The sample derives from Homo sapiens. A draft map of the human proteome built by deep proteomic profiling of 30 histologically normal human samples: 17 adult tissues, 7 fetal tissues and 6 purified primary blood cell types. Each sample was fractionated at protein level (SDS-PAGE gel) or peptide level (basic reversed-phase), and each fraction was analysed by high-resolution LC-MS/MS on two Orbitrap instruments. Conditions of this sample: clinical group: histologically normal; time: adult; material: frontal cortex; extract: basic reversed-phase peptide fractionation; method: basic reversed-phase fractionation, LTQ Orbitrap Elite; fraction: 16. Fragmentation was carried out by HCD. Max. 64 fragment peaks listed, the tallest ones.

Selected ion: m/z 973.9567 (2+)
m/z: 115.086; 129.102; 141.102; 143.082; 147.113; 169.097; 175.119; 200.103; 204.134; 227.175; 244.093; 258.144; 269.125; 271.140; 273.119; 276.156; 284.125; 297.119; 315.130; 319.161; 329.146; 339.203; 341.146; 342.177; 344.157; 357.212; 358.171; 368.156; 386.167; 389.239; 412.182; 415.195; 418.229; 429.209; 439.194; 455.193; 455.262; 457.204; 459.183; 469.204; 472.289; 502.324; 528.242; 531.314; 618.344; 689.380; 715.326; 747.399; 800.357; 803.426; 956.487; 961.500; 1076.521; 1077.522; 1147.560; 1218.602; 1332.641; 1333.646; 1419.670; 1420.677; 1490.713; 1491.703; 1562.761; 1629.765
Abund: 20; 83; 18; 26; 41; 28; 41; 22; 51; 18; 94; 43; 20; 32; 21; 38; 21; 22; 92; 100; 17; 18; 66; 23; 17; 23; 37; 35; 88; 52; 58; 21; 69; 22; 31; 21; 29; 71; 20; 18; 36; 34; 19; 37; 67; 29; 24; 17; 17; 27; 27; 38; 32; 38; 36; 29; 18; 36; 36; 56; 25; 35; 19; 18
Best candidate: AADGAAASNAADSANASLVN(+0.98)GK 99%
Modifications: deamidation on N20; Elemental formula: C77H127N25O34; Calculated monoisotopic mass: 1945.8977 Da; Mass error: +0.6 ppm; Bond coverage: 18 of 21
Matched peaks: 147.11: y1; 204.13: y2; 319.16: y3; 418.23: y4; 531.31: y5; 618.34: y6; 689.38: y7; 803.43: y8; 961.50: y10; 1076.52: y11; 1147.56: y12; 1218.60: y13; 1332.64: y14; 1419.67: y15; 1490.71: y16; 143.08: b2; 315.13: b4; 386.17: b5; 457.20: b6; 528.24: b7; 800.36: b10; 129.10: y1-18; 297.12: b4-18; 368.16: b5-18; 439.19: b6-18; 115.09: a2; 358.17: a5; 429.21: a6; 200.10: int(GAA); 244.09: int(ADG); 271.14: int(GAAA); 273.12: int(ASN); 344.16: int(AASN); 1077.52: y11 M+1; 1420.68: y15 M+1